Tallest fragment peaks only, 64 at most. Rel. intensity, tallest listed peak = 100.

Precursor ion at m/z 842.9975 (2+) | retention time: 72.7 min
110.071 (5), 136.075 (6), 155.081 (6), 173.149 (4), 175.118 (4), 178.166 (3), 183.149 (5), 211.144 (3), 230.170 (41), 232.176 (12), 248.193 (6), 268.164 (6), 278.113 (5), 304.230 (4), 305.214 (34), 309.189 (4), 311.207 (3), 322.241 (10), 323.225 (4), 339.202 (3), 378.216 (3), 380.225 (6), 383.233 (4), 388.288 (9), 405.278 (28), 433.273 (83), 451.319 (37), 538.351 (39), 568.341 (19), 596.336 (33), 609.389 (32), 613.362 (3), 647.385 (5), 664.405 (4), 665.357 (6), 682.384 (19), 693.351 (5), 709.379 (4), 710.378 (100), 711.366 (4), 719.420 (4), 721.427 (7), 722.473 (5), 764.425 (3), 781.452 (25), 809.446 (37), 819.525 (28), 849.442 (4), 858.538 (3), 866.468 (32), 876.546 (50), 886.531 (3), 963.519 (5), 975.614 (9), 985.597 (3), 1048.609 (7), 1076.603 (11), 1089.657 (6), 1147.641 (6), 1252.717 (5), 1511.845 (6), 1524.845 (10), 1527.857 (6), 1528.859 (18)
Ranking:
- (tmtpro)-QYNVGPLASK(tmtpro): 0.99
Modified residues: a TMTpro tag on the N-terminus and a TMTpro tag on K10
Chemical formula: C64[13C]14H127N15[15N]4O21
Theoretical neutral mass: 1683.9805 Da
Precursor mass error: -0.0 ppm
Source protein: Fibronectin (Fn1, P11276)
Position in protein: 1040-1049
Organism: Mus musculus
Stretches of unproven order: none
Peaks accounted for: 136.075 immonium Y, 155.081 int. GP, 183.149 int. PL-CO, 211.144 int. PL, 268.164 int. GPL, 278.113 int. YN, 305.214 intact tag, 339.202 int. GPLA, 405.278 a1, 433.273 b1, 451.319 y1, 538.351 y2, 568.341 a2, 596.336 b2, 609.389 y3, 682.384 a3, 693.351 b3-NH3, 710.378 b3, 722.473 y4, 781.452 a4, 809.446 b4, 819.525 y5, 849.442 b5-NH3, 858.538 y6-H2O, 866.468 b5, 876.546 y6, 963.519 b6, 975.614 y7, 1048.609 a7, 1076.603 b7, 1089.657 y8, 1147.641 b8, 1252.717 y9

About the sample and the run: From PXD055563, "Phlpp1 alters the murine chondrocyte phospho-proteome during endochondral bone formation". Sample from Mus musculus. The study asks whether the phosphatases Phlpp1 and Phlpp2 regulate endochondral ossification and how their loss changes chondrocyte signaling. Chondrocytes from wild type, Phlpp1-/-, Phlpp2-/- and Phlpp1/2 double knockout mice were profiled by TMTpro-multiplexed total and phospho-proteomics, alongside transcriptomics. Sample details: material: chondrocytes; extract: total protein (unenriched); fraction: 01. The enzyme used for digestion was trypsin. These spectra were measured on Orbitrap Fusion Lumos.